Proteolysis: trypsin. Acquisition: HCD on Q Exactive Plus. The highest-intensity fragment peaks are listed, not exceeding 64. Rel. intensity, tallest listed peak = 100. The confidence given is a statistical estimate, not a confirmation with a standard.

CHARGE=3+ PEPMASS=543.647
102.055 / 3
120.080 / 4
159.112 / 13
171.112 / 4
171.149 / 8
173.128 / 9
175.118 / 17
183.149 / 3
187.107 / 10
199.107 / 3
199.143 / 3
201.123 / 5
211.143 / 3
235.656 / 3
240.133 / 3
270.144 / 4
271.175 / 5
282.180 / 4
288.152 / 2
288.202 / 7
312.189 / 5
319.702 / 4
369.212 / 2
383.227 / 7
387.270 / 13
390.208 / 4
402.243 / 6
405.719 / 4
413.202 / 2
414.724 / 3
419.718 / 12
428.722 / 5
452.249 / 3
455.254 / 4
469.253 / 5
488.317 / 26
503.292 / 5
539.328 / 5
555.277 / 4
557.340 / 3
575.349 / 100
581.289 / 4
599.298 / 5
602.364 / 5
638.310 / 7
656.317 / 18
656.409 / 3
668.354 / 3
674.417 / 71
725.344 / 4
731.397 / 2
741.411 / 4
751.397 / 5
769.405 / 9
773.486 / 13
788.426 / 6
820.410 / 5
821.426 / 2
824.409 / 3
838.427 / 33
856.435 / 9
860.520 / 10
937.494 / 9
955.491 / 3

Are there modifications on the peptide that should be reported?
No, nothing to report.

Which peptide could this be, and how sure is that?
1. TPIASEGLSVVSTVLR	high, 99%

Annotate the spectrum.
* 175.118 = y1
* 288.202 = y2
* 387.270 = y3
* 488.317 = y4
* 575.349 = y5
* 674.417 = y6
* 773.486 = y7
* 860.520 = y8
* 199.107 = b2
* 312.189 = b3
* 383.227 = b4
* 599.298 = b6
* 656.317 = b7
* 769.405 = b8
* 856.435 = b9
* 271.175 = y2-NH3
* 235.656 = y4-H2O²⁺
* 557.340 = y5-H2O
* 656.409 = y6-H2O
* 452.249 = b5-H2O
* 581.289 = b6-H2O
* 638.310 = b7-H2O
* 751.397 = b8-H2O
* 838.427 = b9-H2O
* 937.494 = b10-H2O
* 171.112 = a2
* 741.411 = a8
* 159.112 = int SV-CO
* 171.149 = int VV-CO
* 183.149 = int PI-CO
* 187.107 = int SV
* 199.143 = int VV
* 211.143 = int PI
* 270.144 = int VST-H2O
* 282.180 = int PIA
* 288.152 = int VST
* 369.212 = int PIAS
* 555.277 = int PIASEG
* 102.055 = imm(E)
Apparently also in the isolation window: SLETLVTVGESLGVAR, 3+, precursor 544.30. Ions: b2 201.123, y4 402.243, y6 602.364, y7 731.397, y8 788.426